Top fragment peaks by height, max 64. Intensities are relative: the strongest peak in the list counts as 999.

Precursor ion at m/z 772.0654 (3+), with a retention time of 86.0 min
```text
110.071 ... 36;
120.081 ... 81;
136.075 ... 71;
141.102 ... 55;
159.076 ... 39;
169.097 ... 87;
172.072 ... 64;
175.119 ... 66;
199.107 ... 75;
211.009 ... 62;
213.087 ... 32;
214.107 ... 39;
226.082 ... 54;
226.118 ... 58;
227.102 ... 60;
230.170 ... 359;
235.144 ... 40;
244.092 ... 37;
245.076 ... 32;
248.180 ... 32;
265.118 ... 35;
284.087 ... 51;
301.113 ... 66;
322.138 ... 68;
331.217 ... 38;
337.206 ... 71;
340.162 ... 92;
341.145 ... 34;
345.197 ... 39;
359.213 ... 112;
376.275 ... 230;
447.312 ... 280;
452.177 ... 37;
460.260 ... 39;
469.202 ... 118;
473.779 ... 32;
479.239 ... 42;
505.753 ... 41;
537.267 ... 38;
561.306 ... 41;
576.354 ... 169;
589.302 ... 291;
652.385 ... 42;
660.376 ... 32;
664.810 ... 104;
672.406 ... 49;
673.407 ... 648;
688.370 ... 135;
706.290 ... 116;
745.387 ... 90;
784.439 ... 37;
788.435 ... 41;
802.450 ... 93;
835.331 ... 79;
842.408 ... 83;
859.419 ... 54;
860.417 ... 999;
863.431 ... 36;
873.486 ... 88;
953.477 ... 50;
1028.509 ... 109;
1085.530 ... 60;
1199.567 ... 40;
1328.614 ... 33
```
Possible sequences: {"(+229.16)-ETEVGDPAGNELAEPEAK(+229.16)": "99%"}
Modifications: a TMT 6/10/11-plex tag on the N-terminus and a TMT 6/10/11-plex tag on K18
Elemental formula: C93[13C]8H162N22[15N]2O37
Calculated mass: 2313.1742 Da
Mass error: +0.1 ppm
Explained intensity: 77%
Bonds covered: 16 of 17
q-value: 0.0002
Source protein: tRNA-dihydrouridine(47) synthase [NAD(P)(+)]-like (DUS3L, Q96G46)
Position in protein: 56-73
Identified fragments: PA-CO internal = 141.102; PA internal = 169.097; GN internal = 172.072; EP-CO internal = 199.107; DP internal = 213.087; NE-H2O internal = 226.082; PAG internal = 226.118; EP internal = 227.102; tag ion = 230.170; NE internal = 244.092; GNE internal = 301.113; a1 = 331.217; y4^2 = 337.206; PAGN internal = 340.162; GDPA internal = 341.145; b1 = 359.213; y1 = 376.275; y2 = 447.312; b2 = 460.260; PAGNE internal = 469.202; a3 = 561.306; y3 = 576.354; b3 = 589.302; a4 = 660.376; y4 = 673.407; b4 = 688.370; b5 = 745.387; y5-H2O = 784.439; y5 = 802.450; b6-H2O = 842.408; b6 = 860.417; y6 = 873.486; b8 = 1028.509; b9 = 1085.530; b10 = 1199.567; b11 = 1328.614

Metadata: The sample under study is from Homo sapiens. Cell lysates digested, labelled with tandem mass tags, phosphopeptides enriched by immobilized metal affinity chromatography (stepwise elution fractions); LC-MS/MS on a Q Exactive with MS2-based TMT quantitation. Recorded for this sample: strain: MIA PaCa-2; material: cells. Protease used: trypsin. For these measurements the instrument was Q Exactive.